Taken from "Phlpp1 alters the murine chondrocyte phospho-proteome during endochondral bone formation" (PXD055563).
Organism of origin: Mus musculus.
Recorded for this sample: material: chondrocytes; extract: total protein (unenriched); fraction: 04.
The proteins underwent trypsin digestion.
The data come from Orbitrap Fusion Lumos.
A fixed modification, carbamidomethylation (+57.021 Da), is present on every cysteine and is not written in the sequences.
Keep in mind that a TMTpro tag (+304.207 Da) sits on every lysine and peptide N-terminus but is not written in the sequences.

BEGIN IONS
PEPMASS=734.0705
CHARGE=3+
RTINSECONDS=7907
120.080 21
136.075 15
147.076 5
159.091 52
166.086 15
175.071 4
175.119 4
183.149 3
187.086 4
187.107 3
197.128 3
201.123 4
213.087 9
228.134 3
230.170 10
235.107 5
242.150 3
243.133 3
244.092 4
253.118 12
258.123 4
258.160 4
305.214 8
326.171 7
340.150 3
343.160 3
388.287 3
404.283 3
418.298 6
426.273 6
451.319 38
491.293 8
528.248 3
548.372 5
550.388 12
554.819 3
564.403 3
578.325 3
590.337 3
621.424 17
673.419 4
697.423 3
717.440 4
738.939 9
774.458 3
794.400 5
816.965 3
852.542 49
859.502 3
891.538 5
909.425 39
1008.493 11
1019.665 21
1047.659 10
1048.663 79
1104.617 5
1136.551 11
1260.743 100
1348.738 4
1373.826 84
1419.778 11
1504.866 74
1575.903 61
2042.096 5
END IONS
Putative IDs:
  KDPVPDLMAWVSSF	almost certain, 99%
Calculated monoisotopic mass: 2199.1895 Da
Error: +0.1 ppm
Share of listed intensity explained: 65%
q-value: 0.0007
Source protein: Alpha-N-acetylglucosaminidase (Naglu, O88325)
Residues: 463-476
Organism: Mus musculus
Cleavage: one end was not made by the enzyme
Order not shown by the fragments: K1-D2, P3-V4, P5-D6, W10-V11
Fragment annotation: 120.080 (imm. F), 147.076 (int SS-CO), 159.091 (imm. W), 166.086 (y1), 175.071 (int SS), 187.107 (int VS), 197.128 (int PV), 213.087 (int DP), 235.107 (y2-H2O), 253.118 (y2), 258.123 (int AW), 305.214 (intact tag), 326.171 (int PDL), 340.150 (y3), 528.248 (int PDLMA), 852.542 (b2), 1048.663 (b4), 1260.743 (b6), 1373.826 (b7), 1504.866 (b8), 1575.903 (b9)